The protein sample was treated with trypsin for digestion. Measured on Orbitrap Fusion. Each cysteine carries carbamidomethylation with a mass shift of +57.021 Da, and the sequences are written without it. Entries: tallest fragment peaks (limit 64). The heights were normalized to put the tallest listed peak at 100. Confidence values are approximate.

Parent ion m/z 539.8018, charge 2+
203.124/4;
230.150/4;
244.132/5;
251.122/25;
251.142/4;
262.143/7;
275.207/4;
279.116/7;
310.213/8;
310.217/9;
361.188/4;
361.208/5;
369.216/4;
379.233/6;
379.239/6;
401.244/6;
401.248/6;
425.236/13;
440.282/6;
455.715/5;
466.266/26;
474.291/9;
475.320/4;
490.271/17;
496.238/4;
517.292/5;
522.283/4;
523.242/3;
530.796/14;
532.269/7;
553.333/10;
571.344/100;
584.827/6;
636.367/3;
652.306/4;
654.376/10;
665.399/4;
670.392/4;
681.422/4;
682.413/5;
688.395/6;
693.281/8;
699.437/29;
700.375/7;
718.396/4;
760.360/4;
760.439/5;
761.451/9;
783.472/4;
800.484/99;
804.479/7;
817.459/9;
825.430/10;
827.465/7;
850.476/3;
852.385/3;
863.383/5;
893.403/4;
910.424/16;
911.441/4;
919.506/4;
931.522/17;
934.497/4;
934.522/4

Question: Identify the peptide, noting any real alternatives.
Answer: FMTKPLVDK
Match confidence: very strong, 99%
Competing matches: none found

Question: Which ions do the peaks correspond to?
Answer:
- y2, 262.143
- y3, 361.208
- y4, 474.291
- y5, 571.344
- y6, 699.437
- y7, 800.484
- y8, 931.522
- y8^2, 466.266
- b2, 279.116
- b6, 718.396
- b7, 817.459
- y2-18, 244.132
- y5-18, 553.333
- y6-18, 681.422
- y6-17, 682.413
- b6-18, 700.375
- a2, 251.122
- precursor-18^2, 530.796
- int. TK, 230.150
- int. PLV, 310.213
- int. MTK, 361.188
- int. PLVD, 425.236

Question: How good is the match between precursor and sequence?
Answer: The deviation from the calculated m/z of 539.8019 is -0.2 ppm.

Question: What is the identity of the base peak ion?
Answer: m/z: 571.344 | Ion: y5 | Description: the last 5 residues (PLVDK), charge 1+